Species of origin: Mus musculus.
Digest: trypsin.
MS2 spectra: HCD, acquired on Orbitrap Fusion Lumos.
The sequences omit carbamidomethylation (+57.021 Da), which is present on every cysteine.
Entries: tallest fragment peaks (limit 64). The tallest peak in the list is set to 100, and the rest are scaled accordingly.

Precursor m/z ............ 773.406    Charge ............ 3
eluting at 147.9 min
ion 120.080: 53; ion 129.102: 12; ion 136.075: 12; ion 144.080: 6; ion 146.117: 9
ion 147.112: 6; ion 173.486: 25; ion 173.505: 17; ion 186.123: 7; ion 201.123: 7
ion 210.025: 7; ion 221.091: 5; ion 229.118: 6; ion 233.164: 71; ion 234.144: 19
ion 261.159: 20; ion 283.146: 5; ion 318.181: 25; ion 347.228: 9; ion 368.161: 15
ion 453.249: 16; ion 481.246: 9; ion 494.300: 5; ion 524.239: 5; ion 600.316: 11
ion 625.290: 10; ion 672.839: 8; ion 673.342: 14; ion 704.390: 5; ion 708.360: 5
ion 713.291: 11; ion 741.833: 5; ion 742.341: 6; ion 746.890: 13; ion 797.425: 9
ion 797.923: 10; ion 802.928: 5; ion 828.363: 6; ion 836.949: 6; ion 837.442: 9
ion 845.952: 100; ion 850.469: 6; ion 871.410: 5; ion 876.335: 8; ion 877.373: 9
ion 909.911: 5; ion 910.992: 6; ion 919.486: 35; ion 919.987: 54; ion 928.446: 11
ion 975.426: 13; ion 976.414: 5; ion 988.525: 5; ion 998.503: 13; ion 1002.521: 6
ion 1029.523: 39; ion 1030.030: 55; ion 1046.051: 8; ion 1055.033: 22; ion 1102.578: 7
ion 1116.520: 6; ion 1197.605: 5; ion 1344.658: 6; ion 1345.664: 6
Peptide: FIGYFPTSGGCTRPGIIFISK - 99%
Modifications: only the fixed ones
Molecular formula: C109H164N26O28S
Theoretical neutral mass: 2317.1929 Da
Cleavages seen: 10 of 20
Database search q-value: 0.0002
Protein: C-C motif chemokine 9 (Ccl9, P51670)
Residues: 70-90
Species: Mus musculus
Observed mass: 2317.196 Da
Peaks accounted for: [(147.11, "y1"), (234.14, "y2"), (347.23, "y3"), (494.30, "y4"), (746.89, "y14++"), (797.43, "y15++"), (845.95, "y16++"), (919.49, "y17++"), (1029.52, "y19++"), (261.16, "b2"), (318.18, "b3"), (481.25, "b4"), (129.10, "y1-H2O"), (836.95, "y16-H2O++"), (837.44, "y16-NH3++"), (233.16, "a2"), (453.25, "a4"), (201.12, "internal IS"), (221.09, "internal GY"), (368.16, "internal GYF"), (120.08, "imm F"), (136.08, "imm Y"), (797.92, "y15++ isotope"), (919.99, "y17++ isotope"), (1030.03, "y19++ isotope")]